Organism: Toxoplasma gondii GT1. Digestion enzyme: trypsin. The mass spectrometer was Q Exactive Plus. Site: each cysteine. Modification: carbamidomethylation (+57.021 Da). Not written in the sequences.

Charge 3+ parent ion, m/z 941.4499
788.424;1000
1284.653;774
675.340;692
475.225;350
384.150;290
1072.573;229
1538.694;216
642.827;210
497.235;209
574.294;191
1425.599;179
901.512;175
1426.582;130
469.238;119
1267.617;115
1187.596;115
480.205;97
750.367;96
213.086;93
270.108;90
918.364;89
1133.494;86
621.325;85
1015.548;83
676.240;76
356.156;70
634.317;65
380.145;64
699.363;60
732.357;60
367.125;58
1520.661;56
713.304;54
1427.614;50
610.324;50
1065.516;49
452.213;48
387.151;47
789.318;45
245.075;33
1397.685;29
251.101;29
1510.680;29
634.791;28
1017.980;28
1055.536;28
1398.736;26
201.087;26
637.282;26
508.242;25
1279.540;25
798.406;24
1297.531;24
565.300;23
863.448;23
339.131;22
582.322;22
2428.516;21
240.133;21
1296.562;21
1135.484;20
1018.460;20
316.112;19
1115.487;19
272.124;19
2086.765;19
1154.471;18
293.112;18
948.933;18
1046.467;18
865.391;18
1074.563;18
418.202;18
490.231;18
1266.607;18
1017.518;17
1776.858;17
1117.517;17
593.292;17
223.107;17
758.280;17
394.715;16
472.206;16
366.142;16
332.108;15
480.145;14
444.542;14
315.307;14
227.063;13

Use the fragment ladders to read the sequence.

At charge 3+, a precursor m/z of 941.4499 gives a neutral mass of 2821.328 Da.

In the y series, reading runs from the C-terminus and begins at water plus a proton (19.018):
y? 418.202: +399.184 = an unassigned stretch
y? 475.225: +57.023 = G
y? 574.294: +99.069 = V
y? 675.340: +101.046 = T
y? 788.424: +113.084 = L/I
y? 901.512: +113.088 = L/I
y? 1015.548: +114.036 = N
y? 1072.573: +57.025 = G
y? 1187.596: +115.023 = D
y? 1284.653: +97.057 = P
y? 1776.858: +492.205 = an unassigned stretch
Intact peptide (MH+) less the final y ion: 1045.48 = an unassigned stretch

Reading from the N-terminal end, the b series starts at a proton (1.007):
b? 272.124: +271.117 = a gap consistent with D + R
b? 387.151: +115.027 = D
b? 676.240: +289.089 = a gap consistent with C(+57.02) + E
b? 789.318: +113.078 = L/I
b? 918.364: +129.046 = E
b? 1046.467: +128.103 = K
b? 1133.494: +87.027 = S
b? 1296.562: +163.068 = Y
b? 1425.599: +129.037 = E
b? 1538.694: +113.095 = L/I

From these steps alone: [gap 271.117]D[gap 289.089]LEKSYELPDGNLLTVG[gap 399.184]. I and L are not distinguished.

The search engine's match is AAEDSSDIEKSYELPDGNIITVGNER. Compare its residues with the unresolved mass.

AAE weighs 271.117, for the gap of 271.117.
SSD weighs 289.091, for the gap of 289.089.
NER weighs 399.187, for the gap of 399.184.
Peptide mass: 2821.325 Da (calculated).

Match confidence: firm, 99%
Ion assignments: {"201.09": "internal-AE", "213.09": "internal-PD", "223.11": "internal-SY-CO", "245.08": "internal-ED", "251.10": "internal-SY", "270.11": "internal-PDG", "272.12": "b3", "293.11": "internal-YE", "316.11": "internal-AED", "332.11": "internal-EDS", "380.15": "internal-SYE", "384.15": "internal-PDGN", "387.15": "b4", "394.72": "y7^2", "418.20": "y3", "475.23": "y4", "497.24": "internal-PDGNI", "508.24": "internal-EKSY", "574.29": "y5", "634.32": "y12-NH3^2", "642.83": "y12^2", "675.34": "y6", "676.24": "b7", "699.36": "y13^2", "713.30": "b13^2", "788.42": "y7", "789.32": "b8", "901.51": "y8", "918.36": "b9", "1015.55": "y9", "1017.52": "y18^2", "1018.46": "a10", "1046.47": "b10", "1055.54": "y10-NH3", "1065.52": "b20-H2O^2", "1072.57": "y10", "1115.49": "b11-H2O", "1133.49": "b11", "1187.60": "y11", "1267.62": "y12-NH3", "1279.54": "b12-NH3", "1284.65": "y12", "1296.56": "b12", "1425.60": "b13", "1510.68": "a14", "1520.66": "b14-H2O", "1538.69": "b14", "1776.86": "y16"}